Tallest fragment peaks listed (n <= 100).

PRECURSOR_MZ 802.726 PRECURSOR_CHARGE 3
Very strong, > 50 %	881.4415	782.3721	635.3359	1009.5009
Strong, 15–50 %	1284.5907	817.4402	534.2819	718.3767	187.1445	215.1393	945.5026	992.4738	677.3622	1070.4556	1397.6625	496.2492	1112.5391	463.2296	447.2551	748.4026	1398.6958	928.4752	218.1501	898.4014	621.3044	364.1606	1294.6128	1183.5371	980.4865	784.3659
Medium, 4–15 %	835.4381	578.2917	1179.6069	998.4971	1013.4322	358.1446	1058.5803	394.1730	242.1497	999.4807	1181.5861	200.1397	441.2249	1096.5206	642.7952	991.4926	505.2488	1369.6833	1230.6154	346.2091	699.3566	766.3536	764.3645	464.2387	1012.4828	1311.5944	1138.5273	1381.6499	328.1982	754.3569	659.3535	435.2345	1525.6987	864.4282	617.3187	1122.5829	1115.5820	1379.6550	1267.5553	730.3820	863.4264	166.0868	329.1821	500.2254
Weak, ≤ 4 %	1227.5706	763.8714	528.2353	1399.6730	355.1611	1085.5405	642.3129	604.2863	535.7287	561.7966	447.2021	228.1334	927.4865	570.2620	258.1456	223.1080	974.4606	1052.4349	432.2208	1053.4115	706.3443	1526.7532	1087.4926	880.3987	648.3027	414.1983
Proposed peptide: ITPEHVASYNN[Deamidated]GIQVM[Oxidation]TSTQAK [98%]
Calculated monoisotopic mass: 2405.1533 Da
Share of listed intensity explained: 79%
Cleavages seen: 17 of 21
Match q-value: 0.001
Neutral mass: 2405.156 Da
Residues whose order the peaks leave open: I1-T2, P3-H5, A21-K22
Fragment matches: {"y8+": 881.4415, "y7+": 782.3721, "y6+": 635.3359, "y9+": 1009.5009, "b12+": 1284.5907, "y8-CH4SO+": 817.4402, "y5+": 534.2819, "y7-CH4SO+": 718.3767, "a2+": 187.1445, "b2+": 215.1393, "y9-CH4SO+": 945.5026, "y9-NH3+": 992.4738, "b6+": 677.3622, "b13+": 1397.6625, "y9-H2O++": 496.2492, "b10+": 1112.5391, "int. PEHV": 463.2296, "y4+": 447.2551, "b7+": 748.4026, "y2+": 218.1501, "int. PEHVAS": 621.3044, "int. PEH": 364.1606, "b9-H2O+": 980.4865, "b8+": 835.4381, "b5+": 578.2917, "y11+": 1179.6069, "b9+": 998.4971, "y10-CH4SO+": 1058.5803, "int. IQ": 242.1497, "y2-H2O+": 200.1397, "y8++": 441.2249, "y20++": 1096.5206, "b12++": 642.7952, "y9-H2O+": 991.4926, "y9++": 505.2488, "a13+": 1369.6833, "y3+": 346.2091, "y7-H2O+": 764.3645, "y21-NH3++": 1138.5273, "y3-H2O+": 328.1982, "b14-H2O++": 754.3569, "b6-H2O+": 659.3535, "y8-H2O+ isotope": 864.4282, "y6-H2O+": 617.3187, "y10+": 1122.5829, "b13-H2O+": 1379.6550, "b12-NH3+": 1267.5553, "b7-H2O+": 730.3820, "y8-H2O+": 863.4264, "y3-NH3+": 329.1821, "b11+": 1227.5706, "y10++": 561.7966, "int. QV": 228.1334, "int. VAS": 258.1456, "y18-H2O++": 974.4606, "y8-H2O++": 432.2208, "int. N[Deamidated]GIQ": 414.1983}

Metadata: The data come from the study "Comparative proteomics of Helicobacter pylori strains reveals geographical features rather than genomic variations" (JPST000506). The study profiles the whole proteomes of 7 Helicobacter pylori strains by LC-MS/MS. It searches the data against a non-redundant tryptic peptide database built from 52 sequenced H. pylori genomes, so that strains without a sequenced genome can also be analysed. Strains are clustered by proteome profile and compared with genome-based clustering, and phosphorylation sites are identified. Experimental condition: organism: Helicobacter pylori. Digest: trypsin.